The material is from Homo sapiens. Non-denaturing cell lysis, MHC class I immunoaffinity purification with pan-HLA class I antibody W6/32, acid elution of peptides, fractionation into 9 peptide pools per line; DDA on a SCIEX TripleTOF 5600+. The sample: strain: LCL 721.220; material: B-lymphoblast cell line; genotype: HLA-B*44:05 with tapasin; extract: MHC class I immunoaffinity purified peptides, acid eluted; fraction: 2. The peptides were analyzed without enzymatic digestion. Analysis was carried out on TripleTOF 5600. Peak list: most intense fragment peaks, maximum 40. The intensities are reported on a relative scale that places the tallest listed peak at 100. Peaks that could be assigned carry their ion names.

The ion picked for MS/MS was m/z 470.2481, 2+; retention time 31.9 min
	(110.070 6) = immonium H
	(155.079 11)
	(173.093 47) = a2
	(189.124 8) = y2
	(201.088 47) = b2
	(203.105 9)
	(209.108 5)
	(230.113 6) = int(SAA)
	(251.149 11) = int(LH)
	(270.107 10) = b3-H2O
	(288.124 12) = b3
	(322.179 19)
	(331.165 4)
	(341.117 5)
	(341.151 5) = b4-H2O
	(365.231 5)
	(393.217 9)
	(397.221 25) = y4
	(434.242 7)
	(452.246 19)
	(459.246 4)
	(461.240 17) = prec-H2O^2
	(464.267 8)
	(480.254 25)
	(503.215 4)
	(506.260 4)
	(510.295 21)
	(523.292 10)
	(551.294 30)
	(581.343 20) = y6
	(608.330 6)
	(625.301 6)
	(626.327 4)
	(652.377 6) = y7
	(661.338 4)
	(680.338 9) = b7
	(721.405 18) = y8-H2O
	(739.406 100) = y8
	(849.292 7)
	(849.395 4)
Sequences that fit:
1. AESAALHAGL (99%)
Precursor mass error: -0.5 ppm; Intensity explained: 60%; Source protein: Transforming acidic coiled-coil-containing protein 1 (TACC1, O75410); Residues: 757-766; Protein's organism: Homo sapiens; Precursor neutral mass: 938.482 Da; Order taken from the database: A1-E2, A5-L6, G9-L10